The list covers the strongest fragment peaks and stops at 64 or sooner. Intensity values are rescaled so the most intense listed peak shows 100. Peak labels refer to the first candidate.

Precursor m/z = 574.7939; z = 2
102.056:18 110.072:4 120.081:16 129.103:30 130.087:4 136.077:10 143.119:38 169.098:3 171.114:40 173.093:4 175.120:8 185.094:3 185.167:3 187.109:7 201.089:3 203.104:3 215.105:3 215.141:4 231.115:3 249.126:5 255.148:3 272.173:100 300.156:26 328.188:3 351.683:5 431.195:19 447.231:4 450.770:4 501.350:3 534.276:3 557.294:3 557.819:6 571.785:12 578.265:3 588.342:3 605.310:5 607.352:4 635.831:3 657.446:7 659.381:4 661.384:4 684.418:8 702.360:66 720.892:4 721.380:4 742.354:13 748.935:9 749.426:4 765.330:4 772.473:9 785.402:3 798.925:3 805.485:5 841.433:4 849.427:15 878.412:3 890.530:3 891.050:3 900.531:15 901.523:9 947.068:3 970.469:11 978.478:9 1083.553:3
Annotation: 175.12: y1 +R, 272.17: y2 +P, 534.28: y4 +FD, 605.31: y5 +A, 702.36: y6 +P, 351.68: y6(2+), 849.43: y7 +F, 978.48: y8 +E, 171.11: b2 +GL, 300.16: b3 +E, 447.23: b4 +F, 255.15: y2-17, 143.12: a2, 169.10: internal-PA, 431.20: internal-PAFD, 102.06: Imm-E, 120.08: Imm-F
Top hit: GLEFPAFDPR - 99%
Elemental formula: C54H77N13O15
Calculated mass: 1147.5662 Da
Precursor error: +6.1 ppm
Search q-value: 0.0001
Protein match: Aldehyde ferredoxin oxidoreductase (DEACI_1279, A0A8S0XB11)
Taxon: Acididesulfobacillus acetoxydans
Neutral mass: 1147.573 Da

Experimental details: Organism(s): Acididesulfobacillus acetoxydans. Recorded for this sample: strain: DSM 29876; material: cells; medium: anoxic basal medium with glycerol and yeast extract; time: mid-exponential phase; treatment: sulfate as electron acceptor (20 mM sulfate). Protease: trypsin. The peptide ions were fragmented by HCD; the mass spectrometer was Orbitrap Exploris 480.